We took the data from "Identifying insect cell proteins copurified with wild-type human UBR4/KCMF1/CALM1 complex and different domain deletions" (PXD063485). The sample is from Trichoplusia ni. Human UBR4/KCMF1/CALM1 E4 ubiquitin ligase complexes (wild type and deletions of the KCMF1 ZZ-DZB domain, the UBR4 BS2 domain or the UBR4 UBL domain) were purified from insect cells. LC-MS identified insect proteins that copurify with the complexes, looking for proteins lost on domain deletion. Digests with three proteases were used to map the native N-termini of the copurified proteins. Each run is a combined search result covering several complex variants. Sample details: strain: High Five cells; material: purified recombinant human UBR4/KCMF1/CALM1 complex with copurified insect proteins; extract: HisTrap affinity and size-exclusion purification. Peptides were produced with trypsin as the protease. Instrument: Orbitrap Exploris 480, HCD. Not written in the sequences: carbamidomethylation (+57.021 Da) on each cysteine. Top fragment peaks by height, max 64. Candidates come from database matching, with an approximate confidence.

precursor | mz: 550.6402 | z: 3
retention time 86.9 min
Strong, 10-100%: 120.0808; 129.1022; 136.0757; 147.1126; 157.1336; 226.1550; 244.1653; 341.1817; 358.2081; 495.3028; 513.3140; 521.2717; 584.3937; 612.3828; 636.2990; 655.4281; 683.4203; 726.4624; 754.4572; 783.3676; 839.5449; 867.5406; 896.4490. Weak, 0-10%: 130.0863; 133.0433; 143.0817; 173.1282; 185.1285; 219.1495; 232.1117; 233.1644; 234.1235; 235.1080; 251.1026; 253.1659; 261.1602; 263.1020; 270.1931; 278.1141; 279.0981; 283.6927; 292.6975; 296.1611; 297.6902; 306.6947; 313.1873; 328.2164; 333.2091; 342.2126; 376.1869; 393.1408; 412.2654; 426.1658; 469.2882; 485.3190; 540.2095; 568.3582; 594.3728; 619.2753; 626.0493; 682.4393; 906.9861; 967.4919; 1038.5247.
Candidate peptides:
  LRAATVAALFDYNPK, 0.99
Modifications: none | Monoisotopic mass: 1648.8937 Da | Bonds covered: 12 of 14 | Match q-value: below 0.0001 | Protein's organism: Trichoplusia ni | Observed mass: 1648.899 Da | Order not fixed by the main ion series: L1-R2
Peak identities: 120.0808 [imm F], 129.1022 [y_1-H2O], 130.0863 [y_1-NH3], 136.0757 [imm Y], 143.0817 [internal-AA], 147.1126 [y_1], 157.1336 [internal-AL-CO], 185.1285 [internal-AL], 226.1550 [y_2-H2O], 233.1644 [internal-LF-CO], 235.1080 [internal-FD-CO], 244.1653 [y_2], 251.1026 [internal-DY-CO], 253.1659 [b_2-NH3], 261.1602 [internal-LF], 263.1020 [internal-FD], 270.1931 [b_2], 278.1141 [internal-YN], 279.0981 [internal-DY], 297.6902 [b_6-H2O++], 306.6947 [b_6++], 333.2091 [b_7-H2O++], 341.1817 [y_3-NH3], 342.2126 [b_7++], 358.2081 [y_3], 376.1869 [internal-LFD], 393.1408 [internal-DYN], 412.2654 [b_4], 426.1658 [internal-FDY], 485.3190 [a_5], 495.3028 [b_5-H2O], 513.3140 [b_5], 521.2717 [y_4], 540.2095 [internal-FDYN], 594.3728 [b_6-H2O], 612.3828 [b_6], 619.2753 [y_5-NH3], 636.2990 [y_5], 655.4281 [a_7], 683.4203 [b_7], 726.4624 [a_8], 754.4572 [b_8], 783.3676 [y_6], 839.5449 [a_9], 867.5406 [b_9], 896.4490 [y_7], 967.4919 [y_8], 1038.5247 [y_9]